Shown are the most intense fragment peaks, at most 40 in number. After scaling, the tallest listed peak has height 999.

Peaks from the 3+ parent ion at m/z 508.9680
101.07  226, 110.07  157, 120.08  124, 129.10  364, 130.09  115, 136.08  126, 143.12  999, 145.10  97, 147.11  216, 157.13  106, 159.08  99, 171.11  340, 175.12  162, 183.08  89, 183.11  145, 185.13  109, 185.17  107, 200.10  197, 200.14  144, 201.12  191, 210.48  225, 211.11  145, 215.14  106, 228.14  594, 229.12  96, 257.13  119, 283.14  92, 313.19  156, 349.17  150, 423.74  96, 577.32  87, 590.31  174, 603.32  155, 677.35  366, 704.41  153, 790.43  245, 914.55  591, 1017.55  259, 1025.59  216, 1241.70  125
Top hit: AVIAQQPINAPFKK, highly likely
Chemical formula: C71H117N19O18
Theoretical neutral mass: 1523.8824 Da
Intensity explained: 46%
Bonds covered: 5 of 13
Protein: DNA-directed RNA polymerase subunit beta' (rpoC, P37871)
Species: Bacillus subtilis
Neutral mass: 1523.882 Da
Stretches of unproven order: A1-V2, A4-Q6, P7-I8, N9-K13
Labelled peaks: 101.07 -> Q immonium | 120.08 -> F immonium | 129.10 -> y1-H2O | 130.09 -> y1-NH3 | 143.12 -> a2 | 147.11 -> y1 | 171.11 -> b2 | 283.14 -> internal-NAP | 313.19 -> internal-IAQ | 577.32 -> y10-NH3++ | 704.41 -> y6 | 914.55 -> y8 | 1025.59 -> y9-NH3 | 1241.70 -> y11

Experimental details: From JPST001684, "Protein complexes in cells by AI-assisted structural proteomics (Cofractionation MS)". Taxonomy: Bacillus subtilis subsp. subtilis str. 168. Recorded for this sample: strain: 168. Digestion enzyme: trypsin. Tandem mass spectra were obtained on Q Exactive.